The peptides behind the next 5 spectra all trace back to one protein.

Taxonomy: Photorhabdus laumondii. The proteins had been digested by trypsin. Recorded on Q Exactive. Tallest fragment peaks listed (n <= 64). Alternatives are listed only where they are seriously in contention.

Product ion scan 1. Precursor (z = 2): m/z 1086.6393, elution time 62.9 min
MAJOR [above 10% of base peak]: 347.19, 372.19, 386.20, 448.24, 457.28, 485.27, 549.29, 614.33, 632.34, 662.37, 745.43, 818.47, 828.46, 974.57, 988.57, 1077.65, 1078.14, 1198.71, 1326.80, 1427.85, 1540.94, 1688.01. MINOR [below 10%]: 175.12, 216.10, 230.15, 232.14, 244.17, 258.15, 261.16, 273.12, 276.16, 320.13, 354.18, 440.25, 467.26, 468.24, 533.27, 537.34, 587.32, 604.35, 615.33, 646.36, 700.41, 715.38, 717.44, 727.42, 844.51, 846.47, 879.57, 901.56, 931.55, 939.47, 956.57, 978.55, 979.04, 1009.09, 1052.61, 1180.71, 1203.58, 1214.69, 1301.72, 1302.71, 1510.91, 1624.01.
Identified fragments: 216.10 (SQ internal), 230.15 (TK internal), 258.15 (y2-H2O), 261.16 (LF internal), 273.12 (GSQ internal), 276.16 (y2), 347.19 (y3), 354.18 (b4-H2O), 372.19 (b4), 386.20 (GSQL internal), 448.24 (y4), 457.28 (a5), 467.26 (b5-H2O), 468.24 (b5-NH3), 485.27 (b5), 537.34 (PLGIGV internal), 549.29 (y5), 604.35 (a6), 614.33 (b6-H2O), 615.33 (b6-H2O+i), 632.34 (b6), 662.37 (y6), 717.44 (a7), 727.42 (b7-H2O), 745.43 (b7), 818.47 (y8), 828.46 (b8-H2O), 844.51 (y16^2), 846.47 (b8), 931.55 (y9), 974.57 (b9), 988.57 (y10), 1180.71 (y12-H2O), 1198.71 (y12), 1326.80 (y13), 1427.85 (y14), 1510.91 (b15), 1540.94 (y15), 1688.01 (y16)
Assignment: VGSQLFLTKPLGIGVLTTAEK
ID confidence: confident, 99%
Other possibilities: none found

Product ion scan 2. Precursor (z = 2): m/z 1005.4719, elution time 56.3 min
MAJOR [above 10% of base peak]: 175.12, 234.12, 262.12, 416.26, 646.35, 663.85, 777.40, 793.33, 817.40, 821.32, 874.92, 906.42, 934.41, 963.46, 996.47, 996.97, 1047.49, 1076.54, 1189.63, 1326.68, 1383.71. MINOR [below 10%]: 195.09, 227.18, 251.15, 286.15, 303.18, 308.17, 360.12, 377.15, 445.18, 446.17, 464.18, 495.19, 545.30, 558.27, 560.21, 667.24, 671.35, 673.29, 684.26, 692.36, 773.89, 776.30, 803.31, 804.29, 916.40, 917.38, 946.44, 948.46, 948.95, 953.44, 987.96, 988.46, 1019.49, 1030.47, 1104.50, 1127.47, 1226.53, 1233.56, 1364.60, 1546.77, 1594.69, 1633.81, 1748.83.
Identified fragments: 175.12 (y1), 195.09 (GH internal), 227.18 (LI internal), 234.12 (a2), 251.15 (HL internal), 262.12 (b2), 286.15 (y2-NH3), 303.18 (y2), 308.17 (GHL internal), 360.12 (b3-NH3), 377.15 (b3), 416.26 (y3), 445.18 (SYGH internal), 446.17 (b4-H2O), 464.18 (b4), 545.30 (y4), 646.35 (y5), 663.85 (y11^2), 667.24 (b6-NH3), 684.26 (b6), 692.36 (y12^2), 773.89 (y13^2), 777.40 (y6), 793.33 (a7), 803.31 (b7-H2O), 804.29 (b7-NH3), 817.40 (y14^2), 821.32 (b7), 874.92 (y15^2), 906.42 (a8), 916.40 (b8-H2O), 917.38 (b8-NH3), 934.41 (b8), 946.44 (y8-NH3), 948.46 (y16^2), 948.95 (y16^2+i), 963.46 (y8), 996.47 (prec-H2O^2), 996.97 (prec-NH3^2), 1019.49 (a9), 1030.47 (b9-NH3), 1047.49 (b9), 1076.54 (y9), 1104.50 (b10), 1189.63 (y10), 1233.56 (b11), 1326.68 (y11), 1364.60 (b12), 1383.71 (y12), 1546.77 (y13), 1594.69 (b14), 1633.81 (y14), 1748.83 (y15)
Assignment: NFDSYGHLIGEMTELQR
ID confidence: confident, 99%
Other possibilities: none found

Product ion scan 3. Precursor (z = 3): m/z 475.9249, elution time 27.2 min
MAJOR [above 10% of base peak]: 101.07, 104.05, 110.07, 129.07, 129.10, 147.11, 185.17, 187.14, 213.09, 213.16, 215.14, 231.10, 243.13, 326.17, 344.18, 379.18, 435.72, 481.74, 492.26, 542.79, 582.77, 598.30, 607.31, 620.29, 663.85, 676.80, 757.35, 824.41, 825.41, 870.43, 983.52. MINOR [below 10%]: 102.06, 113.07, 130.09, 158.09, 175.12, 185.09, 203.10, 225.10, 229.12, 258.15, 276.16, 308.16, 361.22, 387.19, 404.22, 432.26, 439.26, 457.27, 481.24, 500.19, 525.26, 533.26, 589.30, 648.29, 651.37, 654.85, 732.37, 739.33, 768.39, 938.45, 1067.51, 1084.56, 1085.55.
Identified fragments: 101.07 (immonium Q), 102.06 (immonium E), 110.07 (immonium H), 129.10 (y1-H2O), 130.09 (y1-NH3), 147.11 (y1), 185.17 (a2), 187.14 (TI-CO internal), 203.10 (ET-CO internal), 213.09 (ET-H2O internal), 213.16 (b2), 215.14 (TI internal), 225.10 (HS internal), 231.10 (ET internal), 243.13 (LE internal), 258.15 (y2-H2O), 276.16 (y2), 326.17 (LET-H2O internal), 344.18 (LET internal), 379.18 (y6^2), 387.19 (y3-NH3), 404.22 (y3), 435.72 (y7^2), 457.27 (LETI internal), 492.26 (y8^2), 533.26 (y4), 542.79 (y9^2), 598.30 (y10-H2O^2), 607.31 (y10^2), 620.29 (y5), 654.85 (y11-H2O^2), 663.85 (y11^2), 757.35 (y6), 870.43 (y7), 983.52 (y8), 1084.56 (y9)
Assignment: VLETILHSEQEK
ID confidence: confident, 99%
Other possibilities: none found

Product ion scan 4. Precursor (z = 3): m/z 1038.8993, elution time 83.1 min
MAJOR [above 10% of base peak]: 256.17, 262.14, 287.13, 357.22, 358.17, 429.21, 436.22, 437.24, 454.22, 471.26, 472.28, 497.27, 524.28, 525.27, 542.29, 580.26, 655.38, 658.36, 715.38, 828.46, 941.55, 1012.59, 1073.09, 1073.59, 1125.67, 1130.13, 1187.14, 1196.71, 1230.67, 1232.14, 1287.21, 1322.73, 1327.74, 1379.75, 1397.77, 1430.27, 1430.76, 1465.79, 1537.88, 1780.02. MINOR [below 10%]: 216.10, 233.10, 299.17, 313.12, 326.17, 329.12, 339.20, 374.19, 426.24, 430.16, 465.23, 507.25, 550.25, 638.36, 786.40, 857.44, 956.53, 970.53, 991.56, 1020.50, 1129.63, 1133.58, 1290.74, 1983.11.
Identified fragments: 216.10 (TN internal), 256.17 (b3), 262.14 (y2), 287.13 (ATN internal), 299.17 (NAI internal), 326.17 (PID internal), 339.20 (b4-H2O), 357.22 (b4), 358.17 (AATN internal), 374.19 (MGGK internal), 471.26 (b5), 472.28 (y4), 524.28 (b6-H2O), 525.27 (b6-NH3), 542.29 (b6), 638.36 (b7-NH3), 655.38 (b7), 658.36 (y5), 715.38 (y6), 828.46 (y7), 857.44 (b9), 941.55 (y8), 970.53 (b10), 991.56 (y19^2), 1012.59 (y9), 1073.09 (y20^2), 1073.59 (y20^2+i), 1125.67 (y10), 1129.63 (y21^2), 1130.13 (y21^2+i), 1133.58 (b11), 1187.14 (y22^2), 1196.71 (y11), 1230.67 (y23^2), 1287.21 (y24^2), 1322.73 (y25^2), 1327.74 (y12), 1379.75 (y26^2), 1430.27 (y27^2), 1430.76 (y27^2+i), 1465.79 (y28^2), 1537.88 (y14), 1780.02 (y17)
Assignment: IAATNAISDIYAMGGKPIMAIAILGWPIDK
ID confidence: confident, 99%
Other possibilities: none found

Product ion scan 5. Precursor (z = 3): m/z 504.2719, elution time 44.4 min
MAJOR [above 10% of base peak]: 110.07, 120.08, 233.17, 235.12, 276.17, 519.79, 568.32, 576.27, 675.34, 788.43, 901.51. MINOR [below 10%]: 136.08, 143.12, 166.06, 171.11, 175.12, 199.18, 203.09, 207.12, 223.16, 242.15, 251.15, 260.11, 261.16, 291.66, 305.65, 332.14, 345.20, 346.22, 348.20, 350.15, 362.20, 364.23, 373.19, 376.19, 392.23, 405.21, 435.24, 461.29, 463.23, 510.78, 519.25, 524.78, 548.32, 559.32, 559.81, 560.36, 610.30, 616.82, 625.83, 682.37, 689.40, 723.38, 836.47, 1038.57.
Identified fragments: 110.07 (immonium H), 120.08 (immonium F), 175.12 (y1), 207.12 (PH-CO internal), 223.16 (HL-CO internal), 233.17 (a2), 235.12 (PH internal), 251.15 (HL internal), 261.16 (b2), 276.17 (y2), 305.65 (b5^2), 348.20 (PHL internal), 350.15 (DPH internal), 362.20 (b6^2), 364.23 (HLL internal), 376.19 (b3), 405.21 (y3), 461.29 (PHLL internal), 463.23 (LDPH internal), 510.78 (y9-H2O^2), 519.25 (y4), 519.79 (y9^2), 560.36 (PHLLV internal), 568.32 (y10^2), 576.27 (y5), 610.30 (b5), 616.82 (y11-H2O^2), 625.83 (y11^2), 675.34 (y6), 682.37 (y12^2), 723.38 (b6), 788.43 (y7), 836.47 (b7), 901.51 (y8), 1038.57 (y9)
Assignment: FLDPHLLVGNETR
ID confidence: confident, 99%
Other possibilities: none found

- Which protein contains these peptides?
  Selenide, water dikinase (selD, Q7N406).

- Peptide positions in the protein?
  VLETILHSEQEK (24-35), FLDPHLLVGNETR (36-48), IAATNAISDIYAMGGKPIMAIAILGWPIDK (82-111), VGSQLFLTKPLGIGVLTTAEK (169-189), NFDSYGHLIGEMTELQR (276-292).

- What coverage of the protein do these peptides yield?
  Residues covered: 93; residues in the protein: 347; coverage: 27%.